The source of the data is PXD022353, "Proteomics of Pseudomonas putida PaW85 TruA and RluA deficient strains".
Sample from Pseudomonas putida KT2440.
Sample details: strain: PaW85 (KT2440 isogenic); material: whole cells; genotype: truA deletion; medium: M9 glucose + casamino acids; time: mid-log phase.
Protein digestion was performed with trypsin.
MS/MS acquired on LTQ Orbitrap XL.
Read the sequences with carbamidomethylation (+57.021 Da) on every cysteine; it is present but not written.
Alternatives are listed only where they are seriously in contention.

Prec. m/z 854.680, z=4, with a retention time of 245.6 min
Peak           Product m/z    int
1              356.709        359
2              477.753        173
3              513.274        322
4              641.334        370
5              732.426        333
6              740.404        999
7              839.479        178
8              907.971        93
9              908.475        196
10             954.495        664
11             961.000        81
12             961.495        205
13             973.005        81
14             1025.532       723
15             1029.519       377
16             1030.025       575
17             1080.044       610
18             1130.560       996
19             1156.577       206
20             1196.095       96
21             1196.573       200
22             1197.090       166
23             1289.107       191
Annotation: 732.426 y(6); 907.971 y(14)(2+); 1029.519 y(16)(2+) +NE; 1080.044 y(17)(2+) +T; 1130.560 y(18)(2+) +T; 1196.095 y(19)(2+) +M; 1289.107 y(21)(2+) +DA; 513.274 b(5); 641.334 b(6) +Q; 740.404 b(7) +V; 839.479 b(8) +V; 954.495 b(9) +D; 477.753 b(9)(2+); 1025.532 b(10) +A; 1156.577 b(11) +M; 908.475 y(14)(2+) M+1; 1030.025 y(16)(2+) M+1
Match: GGLREQVVDAMTTNETLWFRDTYPFEVLK
Reliability: high, 90%
Mods: none
Formula: C154H235N39O47S
Share of listed intensity explained: 87%
Bonds covered: 11 of 28
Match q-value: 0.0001
From protein: Chemotaxis protein methyltransferase Cher2 (cheR2, Q88ER1)
Taxon: Pseudomonas putida
Observed mass: 3414.691 Da
Residues whose order the peaks leave open: G1-E5, N14-E15, T16-Y23, P24-K29